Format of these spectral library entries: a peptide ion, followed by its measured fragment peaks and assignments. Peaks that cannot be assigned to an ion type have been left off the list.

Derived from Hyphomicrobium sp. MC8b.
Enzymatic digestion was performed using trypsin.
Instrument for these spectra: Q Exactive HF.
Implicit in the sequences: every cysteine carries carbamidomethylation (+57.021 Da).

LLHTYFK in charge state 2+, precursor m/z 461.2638
74.061 | 6 Imm-T
84.081 | 50 Imm-K-NH3
86.097 | 100 Imm-L/I
110.071 | 45 Imm-H
120.081 | 28 Imm-F
129.102 | 48 y1-H2O
130.086 | 33 y1-NH3
136.076 | 3 Imm-Y
147.113 | 25 y1
199.180 | 19 a2
294.181 | 14 y2
339.175 | 8 y5-H2O++
348.179 | 9 y5++
364.234 | 3 b3
402.178 | 6 internal HTY
457.246 | 7 y3
558.294 | 10 y4
695.347 | 6 y5
Posterior probability: 98%

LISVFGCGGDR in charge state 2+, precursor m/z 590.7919
86.097 | 100 Imm-L/I
88.040 | 2 Imm-D
112.087 | 6 Imm-R-NH3
120.081 | 35 Imm-F
158.093 | 7 y1-NH3
159.112 | 8 internal SV-CO
173.128 | 6 internal IS-CO
175.120 | 24 y1
187.108 | 21 internal SV
199.180 | 40 a2
201.124 | 6 internal IS
227.175 | 12 b2
296.197 | 12 b3-H2O
314.208 | 2 b3
387.160 | 2 y4-NH3
404.184 | 2 y4
621.239 | 15 y6
768.305 | 18 y7
867.373 | 6 y8
954.408 | 30 y9
Posterior probability: 99%